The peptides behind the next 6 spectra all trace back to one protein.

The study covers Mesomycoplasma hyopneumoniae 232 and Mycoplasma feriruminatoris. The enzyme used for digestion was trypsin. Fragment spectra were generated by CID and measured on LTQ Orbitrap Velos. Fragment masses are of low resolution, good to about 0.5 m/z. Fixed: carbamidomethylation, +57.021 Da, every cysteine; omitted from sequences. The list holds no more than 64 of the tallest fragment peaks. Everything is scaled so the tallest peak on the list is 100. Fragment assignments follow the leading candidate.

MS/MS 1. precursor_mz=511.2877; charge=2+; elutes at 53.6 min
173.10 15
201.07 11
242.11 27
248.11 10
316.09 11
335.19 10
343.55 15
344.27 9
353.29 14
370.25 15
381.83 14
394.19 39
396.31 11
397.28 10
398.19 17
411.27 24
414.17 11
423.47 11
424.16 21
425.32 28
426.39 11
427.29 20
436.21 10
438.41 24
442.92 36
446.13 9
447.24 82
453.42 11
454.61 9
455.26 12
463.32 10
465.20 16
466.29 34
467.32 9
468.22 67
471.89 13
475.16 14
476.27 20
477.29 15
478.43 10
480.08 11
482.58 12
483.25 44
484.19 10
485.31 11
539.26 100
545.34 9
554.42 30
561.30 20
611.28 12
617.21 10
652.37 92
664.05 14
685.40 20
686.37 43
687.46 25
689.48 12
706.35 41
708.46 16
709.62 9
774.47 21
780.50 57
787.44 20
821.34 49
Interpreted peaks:
248.11,y2 +TK
411.27,y3 +Y
468.22,y4 +G
539.26,y5 +A
652.37,y6 +I
780.50,y7 +Q
447.24,y8^2 +L
242.11,b3 +GAL
370.25,b4 +Q
483.25,b5 +I
554.42,b6 +A
611.28,b7 +G
774.47,b8 +Y
394.19,y3-17
466.29,b5-17
467.32,b5-17 isotope
484.19,b5 isotope
Sequences that fit: {"GALQIAGYTK": "high"}

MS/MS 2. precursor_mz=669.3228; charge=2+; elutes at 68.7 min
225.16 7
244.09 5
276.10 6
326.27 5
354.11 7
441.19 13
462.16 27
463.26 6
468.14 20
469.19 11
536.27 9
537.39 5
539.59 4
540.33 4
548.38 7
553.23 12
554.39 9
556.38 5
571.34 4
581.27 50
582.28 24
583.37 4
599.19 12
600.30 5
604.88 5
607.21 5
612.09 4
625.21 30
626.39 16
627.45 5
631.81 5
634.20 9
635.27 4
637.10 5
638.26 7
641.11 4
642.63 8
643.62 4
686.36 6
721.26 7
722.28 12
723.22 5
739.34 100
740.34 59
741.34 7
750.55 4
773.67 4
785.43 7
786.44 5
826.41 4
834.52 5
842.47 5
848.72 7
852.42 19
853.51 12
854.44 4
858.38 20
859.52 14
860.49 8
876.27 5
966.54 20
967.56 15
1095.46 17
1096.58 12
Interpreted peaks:
276.10,y2 +EK
462.16,y3 +W
625.21,y4 +Y
739.34,y5 +N
852.42,y6 +I
966.54,y7 +N
1095.46,y8 +E
548.38,y8^2
604.88,y9^2 +L
599.19,b5
876.27,b7 +NY
607.21,y4-18
721.26,y5-18
722.28,y5-17
225.16,b2-18
354.11,b3-18
468.14,b4-18
581.27,b5-18
858.38,b7-18
463.26,y3 isotope
600.30,b5 isotope
626.39,y4 isotope
723.22,y5-17 isotope
740.34,y5 isotope
853.51,y6 isotope
859.52,b7-18 isotope
967.56,y7 isotope
1096.58,y8 isotope
Sequences that fit: {"ELENINYWEK": "high"}

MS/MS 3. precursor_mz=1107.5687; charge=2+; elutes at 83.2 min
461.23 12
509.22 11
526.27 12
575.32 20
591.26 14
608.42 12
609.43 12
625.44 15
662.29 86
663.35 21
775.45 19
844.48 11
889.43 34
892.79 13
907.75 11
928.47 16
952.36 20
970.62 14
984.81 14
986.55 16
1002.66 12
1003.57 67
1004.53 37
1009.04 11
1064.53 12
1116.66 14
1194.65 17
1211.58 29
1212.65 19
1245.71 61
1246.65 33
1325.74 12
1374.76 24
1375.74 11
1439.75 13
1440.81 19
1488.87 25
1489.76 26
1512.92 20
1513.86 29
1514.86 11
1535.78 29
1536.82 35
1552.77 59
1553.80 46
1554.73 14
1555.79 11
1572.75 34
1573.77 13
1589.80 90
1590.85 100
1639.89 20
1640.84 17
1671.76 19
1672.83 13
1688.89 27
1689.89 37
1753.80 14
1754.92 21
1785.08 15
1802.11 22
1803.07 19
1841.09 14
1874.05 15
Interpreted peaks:
461.23,y4
575.32,y5 +N
662.29,y6 +S
775.45,y7 +I
889.43,y8 +N
1003.57,y9 +N
1116.66,y10 +L
1245.71,y11 +E
1374.76,y12 +E
1488.87,y13 +N
1589.80,y14 +T
1688.89,y15 +V
1802.11,y16 +L
526.27,b5
625.44,b6 +V
1211.58,b11
1325.74,b12 +N
1439.75,b13 +N
1552.77,b14 +I
1639.89,b15 +S
1753.80,b16 +N
1841.09,b17 +S
986.55,y9-17
1572.75,y14-17
1671.76,y15-17
509.22,b5-17
608.42,b6-17
952.36,b9-17
1194.65,b11-17
1535.78,b14-17
663.35,y6 isotope
1004.53,y9 isotope
1212.65,b11 isotope
1246.65,y11 isotope
1375.74,y12 isotope
1489.76,y13 isotope
1553.80,b14 isotope
1573.77,y14-17 isotope
1590.85,y14 isotope
1640.84,b15 isotope
1672.83,y15-17 isotope
1803.07,y16 isotope
Sequences that fit: {"NNLALVTNEELNNISNSNIK": "high"}

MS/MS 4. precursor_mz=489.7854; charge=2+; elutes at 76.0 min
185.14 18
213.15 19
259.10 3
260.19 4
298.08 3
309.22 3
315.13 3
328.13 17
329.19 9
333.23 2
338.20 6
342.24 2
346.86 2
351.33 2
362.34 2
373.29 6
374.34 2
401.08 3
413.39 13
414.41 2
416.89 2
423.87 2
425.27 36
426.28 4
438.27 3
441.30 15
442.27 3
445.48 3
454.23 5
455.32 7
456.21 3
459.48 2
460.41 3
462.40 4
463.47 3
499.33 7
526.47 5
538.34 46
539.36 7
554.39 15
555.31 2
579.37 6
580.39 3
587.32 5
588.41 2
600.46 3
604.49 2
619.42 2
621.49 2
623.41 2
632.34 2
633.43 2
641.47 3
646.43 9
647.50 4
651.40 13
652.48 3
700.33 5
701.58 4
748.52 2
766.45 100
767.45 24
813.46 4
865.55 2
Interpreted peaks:
338.20,y2 +YR
425.27,y3 +S
538.34,y4 +L
651.40,y5 +I
766.45,y6 +D
865.55,y7 +V
213.15,b2 +LV
328.13,b3 +D
441.30,b4 +I
554.39,b5 +L
641.47,b6 +S
748.52,y6-18
623.41,b6-18
185.14,a2
413.39,a4
426.28,y3 isotope
442.27,b4 isotope
539.36,y4 isotope
555.31,b5 isotope
652.48,y5 isotope
767.45,y6 isotope
Sequences that fit: {"LVDILSYR": "high"}

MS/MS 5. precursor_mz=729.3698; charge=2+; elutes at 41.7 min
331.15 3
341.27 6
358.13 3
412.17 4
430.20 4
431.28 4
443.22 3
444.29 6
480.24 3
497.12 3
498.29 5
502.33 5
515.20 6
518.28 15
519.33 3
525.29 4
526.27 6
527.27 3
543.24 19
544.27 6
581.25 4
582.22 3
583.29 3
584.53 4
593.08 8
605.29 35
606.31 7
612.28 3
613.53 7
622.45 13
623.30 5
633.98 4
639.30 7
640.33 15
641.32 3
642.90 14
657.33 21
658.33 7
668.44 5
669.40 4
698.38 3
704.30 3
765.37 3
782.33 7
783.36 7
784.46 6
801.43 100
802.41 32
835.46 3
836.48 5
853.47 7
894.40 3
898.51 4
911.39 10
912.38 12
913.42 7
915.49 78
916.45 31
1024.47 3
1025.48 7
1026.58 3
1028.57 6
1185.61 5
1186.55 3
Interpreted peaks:
431.28,y3 +QQR
518.28,y4 +S
605.29,y5 +S
704.30,y6 +V
801.43,y7 +P
915.49,y8 +N
1028.57,y9 +I
622.45,y11^2 +TN
430.20,b4
543.24,b5 +I
657.33,b6 +N
853.47,b8 +PV
898.51,y8-17
412.17,b4-18
525.29,b5-18
526.27,b5-17
639.30,b6-18
640.33,b6-17
835.46,b8-18
836.48,b8-17
519.33,y4 isotope
527.27,b5-17 isotope
544.27,b5 isotope
606.31,y5 isotope
641.32,b6-17 isotope
658.33,b6 isotope
802.41,y7 isotope
916.45,y8 isotope
Sequences that fit: {"VDTNINPVSSQQR": "high"}

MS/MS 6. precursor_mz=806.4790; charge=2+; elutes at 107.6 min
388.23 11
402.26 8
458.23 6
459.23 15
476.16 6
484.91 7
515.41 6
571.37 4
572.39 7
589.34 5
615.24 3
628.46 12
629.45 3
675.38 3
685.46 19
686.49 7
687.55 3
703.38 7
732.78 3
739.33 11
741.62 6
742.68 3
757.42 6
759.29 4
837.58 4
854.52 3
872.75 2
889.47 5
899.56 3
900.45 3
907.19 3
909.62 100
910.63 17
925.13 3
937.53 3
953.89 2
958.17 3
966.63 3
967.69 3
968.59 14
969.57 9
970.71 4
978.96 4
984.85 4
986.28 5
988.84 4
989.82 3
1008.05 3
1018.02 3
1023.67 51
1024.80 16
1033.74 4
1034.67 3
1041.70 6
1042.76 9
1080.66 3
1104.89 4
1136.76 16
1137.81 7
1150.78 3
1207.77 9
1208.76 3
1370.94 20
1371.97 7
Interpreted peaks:
402.26,y4
515.41,y5 +L
628.46,y6 +L
741.62,y7 +L
909.62,y9 +PA
1023.67,y10 +N
1136.76,y11 +L
1207.77,y12 +A
1370.94,y13 +Y
589.34,b5
703.38,b6 +N
388.23,b3-17
458.23,b4-18
459.23,b4-17
571.37,b5-18
572.39,b5-17
685.46,b6-18
854.52,b8-17
966.63,b9-18
1080.66,b10-17
675.38,a6
629.45,y6 isotope
910.63,y9 isotope
1024.80,y10 isotope
1137.81,y11 isotope
1208.76,y12 isotope
1371.97,y13 isotope
Sequences that fit: {"QIYALNPALLLGGIR": "fairly high"}

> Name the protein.
ABC3 transporter permease C-terminal domain-containing protein (mhp452, Q600K3, Mesomycoplasma hyopneumoniae).